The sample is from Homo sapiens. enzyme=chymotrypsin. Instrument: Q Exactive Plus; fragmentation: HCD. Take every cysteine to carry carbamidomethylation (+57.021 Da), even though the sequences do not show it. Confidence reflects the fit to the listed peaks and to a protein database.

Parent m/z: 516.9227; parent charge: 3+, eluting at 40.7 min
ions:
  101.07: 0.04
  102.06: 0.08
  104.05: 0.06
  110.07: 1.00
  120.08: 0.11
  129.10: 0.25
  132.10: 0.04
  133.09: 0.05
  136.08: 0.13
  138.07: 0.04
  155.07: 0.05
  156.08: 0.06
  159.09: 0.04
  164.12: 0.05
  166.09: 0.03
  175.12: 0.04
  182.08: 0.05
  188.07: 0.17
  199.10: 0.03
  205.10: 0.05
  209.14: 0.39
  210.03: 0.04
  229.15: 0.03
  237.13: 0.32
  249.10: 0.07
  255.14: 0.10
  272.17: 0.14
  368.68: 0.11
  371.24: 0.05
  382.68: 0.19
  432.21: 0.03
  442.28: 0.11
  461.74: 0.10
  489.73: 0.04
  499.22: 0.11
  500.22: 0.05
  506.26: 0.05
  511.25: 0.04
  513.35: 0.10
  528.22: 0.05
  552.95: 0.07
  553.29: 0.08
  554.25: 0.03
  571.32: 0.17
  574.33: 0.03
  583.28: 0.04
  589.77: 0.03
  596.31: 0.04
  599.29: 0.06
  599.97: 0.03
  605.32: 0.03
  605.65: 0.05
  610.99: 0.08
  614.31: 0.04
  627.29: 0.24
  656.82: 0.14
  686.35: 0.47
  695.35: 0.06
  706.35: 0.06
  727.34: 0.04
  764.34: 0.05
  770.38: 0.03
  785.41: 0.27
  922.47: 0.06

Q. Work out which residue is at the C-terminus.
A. Arginine (R).

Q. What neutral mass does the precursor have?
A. By the relation M = (m/z − 1.00728) × 3, M is 1547.746 Da.

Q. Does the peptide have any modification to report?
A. Nope.

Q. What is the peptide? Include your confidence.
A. HVFDQHVDEAVPR - confident

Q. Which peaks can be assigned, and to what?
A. 175.12 -> y1, 272.17 -> y2, 371.24 -> y3, 442.28 -> y4, 571.32 -> y5, 686.35 -> y6, 785.41 -> y7, 922.47 -> y8, 461.74 -> y8²⁺, 583.28 -> y10²⁺, 656.82 -> y11²⁺, 706.35 -> y12²⁺, 237.13 -> b2, 499.22 -> b4, 627.29 -> b5, 764.34 -> b6, 382.68 -> b6²⁺, 432.21 -> b7²⁺, 489.73 -> b8²⁺, 554.25 -> b9²⁺, 589.77 -> b10²⁺, 255.14 -> y2-NH3, 209.14 -> a2, 599.29 -> a5, 511.25 -> parent-NH3³⁺, 528.22 -> FDQH internal, 101.07 -> Q immonium, 102.06 -> E immonium, 110.07 -> H immonium, 120.08 -> F immonium

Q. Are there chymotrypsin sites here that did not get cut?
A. The chain stayed uncut after F3, which makes 1.